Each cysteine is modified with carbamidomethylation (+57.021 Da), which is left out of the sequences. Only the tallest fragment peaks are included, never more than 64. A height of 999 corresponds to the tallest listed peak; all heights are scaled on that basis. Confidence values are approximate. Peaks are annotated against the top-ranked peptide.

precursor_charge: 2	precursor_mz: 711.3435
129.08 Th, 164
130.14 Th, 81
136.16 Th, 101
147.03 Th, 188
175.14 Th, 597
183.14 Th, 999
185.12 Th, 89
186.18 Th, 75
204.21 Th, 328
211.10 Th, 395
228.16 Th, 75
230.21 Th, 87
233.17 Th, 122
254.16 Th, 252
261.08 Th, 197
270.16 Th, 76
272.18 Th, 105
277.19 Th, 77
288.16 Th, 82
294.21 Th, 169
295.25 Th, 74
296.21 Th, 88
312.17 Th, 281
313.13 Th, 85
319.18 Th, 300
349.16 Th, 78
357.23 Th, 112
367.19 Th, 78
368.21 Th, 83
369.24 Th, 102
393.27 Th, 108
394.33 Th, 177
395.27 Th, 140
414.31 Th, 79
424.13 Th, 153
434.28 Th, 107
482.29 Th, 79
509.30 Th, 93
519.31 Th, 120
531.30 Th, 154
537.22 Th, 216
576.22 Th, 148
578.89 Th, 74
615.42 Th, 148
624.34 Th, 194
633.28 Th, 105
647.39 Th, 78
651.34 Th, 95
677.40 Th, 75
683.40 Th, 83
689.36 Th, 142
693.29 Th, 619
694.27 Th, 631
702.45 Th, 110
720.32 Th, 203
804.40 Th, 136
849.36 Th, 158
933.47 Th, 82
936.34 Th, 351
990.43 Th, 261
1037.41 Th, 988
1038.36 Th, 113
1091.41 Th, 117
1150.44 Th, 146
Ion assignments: 204.21 (y2), 319.18 (y3), 633.28 (y6), 720.32 (y7), 849.36 (y8), 936.34 (y9), 1037.41 (y10), 1150.44 (y11), 624.34 (y12^2), 175.14 (b2), 272.18 (b3), 990.43 (b10), 129.08 (y1-H2O), 414.31 (y4-H2O), 254.16 (b3-H2O), 367.19 (b4-H2O), 357.23 (a4), 147.03 (a2 or y1), 519.31 (y5 or y10^2), 702.45 (parent-H2O^2), 1038.36 (y10 M+1)
Leading candidate: SSPITSESNSIDGK, 0.99
Modifications: none; Molecular formula: C57H96N16O26; Monoisotopic mass: 1420.6682 Da; Precursor mass error: +3.0 ppm; Bonds covered: 10 of 13; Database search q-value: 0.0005; Neutral mass: 1420.672 Da

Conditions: Sample organism: Salmonella phage SPN3US. Experimental condition: material: cells; medium: M9CA medium with glucose. The protease here was trypsin. Spectrometer: Orbitrap Fusion Lumos. Fragment m/z values are accurate only to about 0.5.